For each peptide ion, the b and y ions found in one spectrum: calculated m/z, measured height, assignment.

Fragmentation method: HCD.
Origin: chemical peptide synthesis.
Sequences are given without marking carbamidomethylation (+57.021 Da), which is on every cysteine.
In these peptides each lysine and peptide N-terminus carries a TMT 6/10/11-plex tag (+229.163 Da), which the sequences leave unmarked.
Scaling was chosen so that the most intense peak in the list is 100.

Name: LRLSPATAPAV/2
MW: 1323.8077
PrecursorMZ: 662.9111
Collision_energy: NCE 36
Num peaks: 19
118.086 2 y_1
189.123 14 y_2
286.176 100 y_3
343.254 2 b_1
357.213 10 y_4
434.284 9 b_6++
484.808 55 b_7++
499.355 3 b_2
520.327 95 b_8++
568.853 35 b_9++
604.372 35 b_10++
612.439 2 b_3
626.351 2 y_7
699.471 5 b_4
867.561 11 b_6
968.609 30 b_7
982.568 2 y_10
1039.646 87 b_8
1207.736 3 b_10

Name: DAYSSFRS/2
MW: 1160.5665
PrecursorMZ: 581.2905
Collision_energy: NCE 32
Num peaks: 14
106.050 4 y_1
262.151 10 y_2
345.197 47 b_1
409.219 6 y_3
416.234 19 b_2
496.251 8 y_4
528.769 100 b_7++
579.298 27 b_3
583.283 12 y_5
666.330 31 b_4
746.347 15 y_6
753.362 63 b_5
817.384 64 y_7
900.430 20 b_6

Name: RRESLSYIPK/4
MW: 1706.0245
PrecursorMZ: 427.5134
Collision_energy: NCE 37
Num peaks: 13
237.168 31 y_2++
253.487 1 b_4+++
271.690 6 b_2++
320.193 6 b_6+++
336.211 1 b_3++
376.276 45 y_1
379.727 3 b_4++
436.269 5 b_5++
473.328 100 y_2
479.785 32 b_6++
561.317 23 b_7++
617.859 1 b_8++
958.563 2 b_6

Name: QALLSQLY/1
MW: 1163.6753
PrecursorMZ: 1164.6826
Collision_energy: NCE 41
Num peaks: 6
182.081 1 y_1
358.229 85 b_1
429.266 100 b_2
542.350 52 b_3
655.434 15 b_4
742.466 6 b_5

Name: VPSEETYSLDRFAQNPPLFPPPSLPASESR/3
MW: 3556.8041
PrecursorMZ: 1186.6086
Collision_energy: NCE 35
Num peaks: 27
175.119 11 y_1
262.151 16 y_2
329.239 84 b_1
478.226 3 y_4
520.772 20 y_10++
569.299 20 y_11++
642.366 5 b_4
646.315 16 y_6
759.400 6 y_7
771.409 4 b_5
796.428 17 y_15++
926.968 8 b_14++
943.484 14 y_9
983.989 25 b_15++
1032.515 9 b_16++
1040.537 25 y_10
1104.582 50 y_20++
1137.590 100 y_11
1211.118 26 b_19++
1262.153 5 y_23++
1284.658 15 y_12
1350.663 8 b_10
1394.209 5 y_25++
1397.742 4 y_13
1494.795 10 y_14
1591.848 20 y_15
1615.294 73 y_29++

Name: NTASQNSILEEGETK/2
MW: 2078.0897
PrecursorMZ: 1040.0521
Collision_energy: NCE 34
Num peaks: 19
344.213 50 b_1
376.276 88 y_1
445.261 62 b_2
477.323 100 y_2
516.298 75 b_3
603.330 50 b_4
663.387 100 y_4
731.389 62 b_5
792.430 50 y_5
845.431 50 b_6
921.473 50 y_6
932.464 50 b_7
1034.557 100 y_7
1045.548 62 b_8
1158.632 38 b_9
1234.673 50 y_9
1287.674 38 b_10
1348.716 38 y_10
1563.806 50 y_12

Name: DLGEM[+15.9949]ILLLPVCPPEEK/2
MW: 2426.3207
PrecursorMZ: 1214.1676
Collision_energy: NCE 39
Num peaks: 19
345.197 57 b_1
376.276 45 y_1
458.281 23 b_2
505.318 26 y_2
515.303 21 b_3
634.361 7 y_3
644.345 62 b_4
731.414 30 y_4
791.381 23 b_5
828.466 100 y_5
904.465 15 b_6
988.497 15 y_6
1017.549 13 b_7
1087.566 1 y_7
1130.633 8 b_8
1184.618 17 y_8
1243.717 2 b_9
1297.702 3 y_9
1410.786 1 y_10